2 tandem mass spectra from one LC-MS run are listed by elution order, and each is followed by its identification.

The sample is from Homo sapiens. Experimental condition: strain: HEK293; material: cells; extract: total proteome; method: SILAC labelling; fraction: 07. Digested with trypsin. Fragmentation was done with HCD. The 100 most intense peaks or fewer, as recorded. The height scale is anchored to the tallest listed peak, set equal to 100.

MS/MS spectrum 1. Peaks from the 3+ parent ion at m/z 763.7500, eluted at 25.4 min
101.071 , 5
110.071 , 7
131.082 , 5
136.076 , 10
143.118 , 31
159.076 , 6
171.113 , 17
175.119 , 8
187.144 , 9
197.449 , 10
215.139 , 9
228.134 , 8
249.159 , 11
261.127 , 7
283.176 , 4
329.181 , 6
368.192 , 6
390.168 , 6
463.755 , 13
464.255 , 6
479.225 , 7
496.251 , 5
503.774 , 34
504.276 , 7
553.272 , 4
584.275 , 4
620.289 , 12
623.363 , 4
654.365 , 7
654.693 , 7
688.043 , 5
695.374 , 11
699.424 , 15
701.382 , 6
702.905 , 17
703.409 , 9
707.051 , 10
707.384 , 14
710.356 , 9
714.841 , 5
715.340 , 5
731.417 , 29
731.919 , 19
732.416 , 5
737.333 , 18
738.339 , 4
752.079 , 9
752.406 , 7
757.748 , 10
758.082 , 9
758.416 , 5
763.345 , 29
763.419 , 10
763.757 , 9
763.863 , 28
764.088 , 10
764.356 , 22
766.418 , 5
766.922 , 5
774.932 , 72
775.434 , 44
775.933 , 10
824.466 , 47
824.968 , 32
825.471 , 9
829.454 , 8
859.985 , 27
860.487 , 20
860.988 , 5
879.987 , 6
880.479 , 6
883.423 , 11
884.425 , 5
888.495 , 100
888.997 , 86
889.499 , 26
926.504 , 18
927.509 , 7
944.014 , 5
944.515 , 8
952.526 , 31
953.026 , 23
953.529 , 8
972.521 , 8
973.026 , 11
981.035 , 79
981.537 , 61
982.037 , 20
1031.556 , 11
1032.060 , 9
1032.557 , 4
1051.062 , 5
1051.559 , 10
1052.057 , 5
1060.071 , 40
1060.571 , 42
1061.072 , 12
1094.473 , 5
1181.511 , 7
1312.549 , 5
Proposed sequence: GLGTGQGAVSGPPRKPPGTVAGTAR 0.99
Precursor error: -2.9 ppm
Explained peaks: 101.071 -> Imm-Q, 131.082 -> int(GT-CO), 143.118 -> a2, 159.076 -> int(GT), 171.113 -> b2, 175.119 -> y1, 228.134 -> b3, 329.181 -> b4, 368.192 -> b5-H2O, 463.755 -> y10^2, 464.255 -> y10^2 isotope, 496.251 -> b6-H2O, 553.272 -> b7-H2O, 688.043 -> y22^3, 702.905 -> y14^2, 703.409 -> y14^2 isotope, 707.051 -> y23^3, 707.384 -> y23^3 isotope, 731.417 -> y15^2, 731.919 -> y15^2 isotope, 732.416 -> y15^2 2nd isotope, 757.748 -> p-H2O^3, 758.082 -> p-H2O^3 isotope, 758.416 -> p-H2O^3 2nd isotope, 766.418 -> y16-NH3^2, 766.922 -> y16-NH3^2 isotope, 774.932 -> y16^2, 775.434 -> y16^2 isotope, 775.933 -> y16^2 2nd isotope, 824.466 -> y17^2, 824.968 -> y17^2 isotope, 825.471 -> y17^2 2nd isotope, 829.454 -> y9, 859.985 -> y18^2, 860.487 -> y18^2 isotope, 860.988 -> y18^2 2nd isotope, 879.987 -> y19-NH3^2, 888.495 -> y19^2, 888.997 -> y19^2 isotope, 889.499 -> y19^2 2nd isotope, 926.504 -> y10, 927.509 -> y10 isotope, 944.014 -> y20-NH3^2, 944.515 -> y20-NH3^2 isotope, 952.526 -> y20^2, 953.026 -> y20^2 isotope, 953.529 -> y20^2 2nd isotope, 972.521 -> y21-NH3^2, 973.026 -> y21-NH3^2 isotope, 981.035 -> y21^2, 981.537 -> y21^2 isotope, 982.037 -> y21^2 2nd isotope, 1031.556 -> y22^2, 1032.060 -> y22^2 isotope, 1032.557 -> y22^2 2nd isotope, 1051.062 -> y23-H2O^2, 1051.559 -> y23-NH3^2, 1052.057 -> y23-NH3^2 isotope, 1060.071 -> y23^2, 1060.571 -> y23^2 isotope, 1061.072 -> y23^2 2nd isotope

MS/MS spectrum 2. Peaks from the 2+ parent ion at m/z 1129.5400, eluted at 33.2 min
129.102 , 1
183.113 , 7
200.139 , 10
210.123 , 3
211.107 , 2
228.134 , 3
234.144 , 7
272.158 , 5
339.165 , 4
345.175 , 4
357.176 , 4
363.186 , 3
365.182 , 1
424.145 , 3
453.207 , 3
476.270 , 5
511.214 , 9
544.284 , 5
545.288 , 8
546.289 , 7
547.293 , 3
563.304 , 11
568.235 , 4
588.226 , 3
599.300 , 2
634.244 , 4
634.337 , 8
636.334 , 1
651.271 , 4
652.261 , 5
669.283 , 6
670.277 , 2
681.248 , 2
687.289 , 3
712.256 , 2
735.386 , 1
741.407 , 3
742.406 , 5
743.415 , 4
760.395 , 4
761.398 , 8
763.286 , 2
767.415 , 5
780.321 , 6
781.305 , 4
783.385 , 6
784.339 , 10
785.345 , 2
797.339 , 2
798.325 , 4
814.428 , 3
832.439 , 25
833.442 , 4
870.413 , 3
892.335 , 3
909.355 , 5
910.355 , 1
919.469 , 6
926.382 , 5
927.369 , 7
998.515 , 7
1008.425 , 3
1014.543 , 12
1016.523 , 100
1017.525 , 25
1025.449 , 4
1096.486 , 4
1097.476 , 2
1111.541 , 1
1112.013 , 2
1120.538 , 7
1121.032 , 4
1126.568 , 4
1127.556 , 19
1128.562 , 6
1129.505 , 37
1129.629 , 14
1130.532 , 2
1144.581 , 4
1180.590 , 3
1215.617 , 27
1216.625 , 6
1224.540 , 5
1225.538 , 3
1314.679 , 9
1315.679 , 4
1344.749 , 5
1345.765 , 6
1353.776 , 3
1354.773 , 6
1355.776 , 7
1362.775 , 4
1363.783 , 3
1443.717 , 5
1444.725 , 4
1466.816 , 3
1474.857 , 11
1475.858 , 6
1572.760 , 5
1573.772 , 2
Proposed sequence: QVENGGTEEVAQPSPTASLESK 0.99
Precursor error: -2.5 ppm
Explained peaks: 129.102 -> y1-H2O, 200.139 -> a2, 210.123 -> b2-H2O, 211.107 -> b2-NH3, 228.134 -> b2, 234.144 -> y2, 272.158 -> int(ASL), 339.165 -> b3-H2O, 345.175 -> y3-H2O, 357.176 -> b3, 363.186 -> y3, 453.207 -> b4-H2O, 476.270 -> y4, 511.214 -> b5-NH3, 545.288 -> y5-H2O, 563.304 -> y5, 568.235 -> b6-NH3, 599.300 -> int(PTASLE), 634.337 -> y6, 669.283 -> b7-NH3, 735.386 -> y7, 797.339 -> b8-H2O, 798.325 -> b8-NH3, 814.428 -> y8-H2O, 832.439 -> y8, 833.442 -> y8 isotope, 919.469 -> y9, 926.382 -> b9-H2O, 927.369 -> b9-NH3, 998.515 -> y10-H2O, 1016.523 -> y10, 1017.525 -> y10 isotope, 1025.449 -> b10-H2O, 1096.486 -> b11-H2O, 1120.538 -> p-H2O^2, 1121.032 -> p-H2O^2 isotope, 1126.568 -> y11-H2O, 1127.556 -> y11-NH3, 1128.562 -> y11-NH3 isotope, 1144.581 -> y11, 1215.617 -> y12, 1216.625 -> y12 isotope, 1224.540 -> b12-H2O, 1225.538 -> b12-H2O isotope, 1314.679 -> y13, 1315.679 -> y13 isotope, 1443.717 -> y14, 1444.725 -> y14 isotope, 1572.760 -> y15, 1573.772 -> y15 isotope